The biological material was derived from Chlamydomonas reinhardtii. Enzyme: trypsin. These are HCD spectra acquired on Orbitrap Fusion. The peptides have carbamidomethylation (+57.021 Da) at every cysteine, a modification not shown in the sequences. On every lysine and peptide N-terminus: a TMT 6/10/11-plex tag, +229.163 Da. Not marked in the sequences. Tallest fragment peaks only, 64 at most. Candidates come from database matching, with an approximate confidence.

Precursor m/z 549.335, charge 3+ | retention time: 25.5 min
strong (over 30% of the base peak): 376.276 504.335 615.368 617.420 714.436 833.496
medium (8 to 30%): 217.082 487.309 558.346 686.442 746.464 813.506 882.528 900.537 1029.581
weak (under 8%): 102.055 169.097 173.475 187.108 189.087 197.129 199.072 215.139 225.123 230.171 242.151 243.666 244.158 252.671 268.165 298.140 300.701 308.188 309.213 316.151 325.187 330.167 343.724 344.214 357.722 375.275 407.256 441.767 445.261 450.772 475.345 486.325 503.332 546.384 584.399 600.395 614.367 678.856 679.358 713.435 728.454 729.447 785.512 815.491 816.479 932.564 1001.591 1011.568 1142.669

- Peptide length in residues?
  Number of residues: 11.

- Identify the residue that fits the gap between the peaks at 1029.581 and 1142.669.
  A gap of 113.088 fits leucine or isoleucine (L/I), residue mass 113.084.

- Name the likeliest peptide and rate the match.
  NTLGVVSELQK (prob. 0.99)

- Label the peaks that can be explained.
  376.276,y1
504.335,y2
252.671,y2(2+)
617.420,y3
309.213,y3(2+)
746.464,y4
833.496,y5
932.564,y6
344.214,b1
445.261,b2
558.346,b3
615.368,b4
714.436,b5
813.506,b6
900.537,b7
1029.581,b8
1142.669,b9
486.325,y2-H2O
487.309,y2-NH3
244.158,y2-NH3(2+)
600.395,y3-NH3
300.701,y3-NH3(2+)
728.454,y4-H2O
815.491,y5-H2O
882.528,b7-H2O
1011.568,b8-H2O
686.442,a5
785.512,a6
1001.591,a8
169.097,internal-VS-H2O
187.108,internal-VS
189.087,internal-SE-CO
197.129,internal-TL-H2O
199.072,internal-SE-H2O
215.139,internal-TL
217.082,internal-SE
242.151,internal-LQ
298.140,internal-VSE-H2O
316.151,internal-VSE
330.167,internal-SEL
102.055,immonium E
230.171,cleaved tag

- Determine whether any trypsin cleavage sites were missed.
  Missed cleavages: none.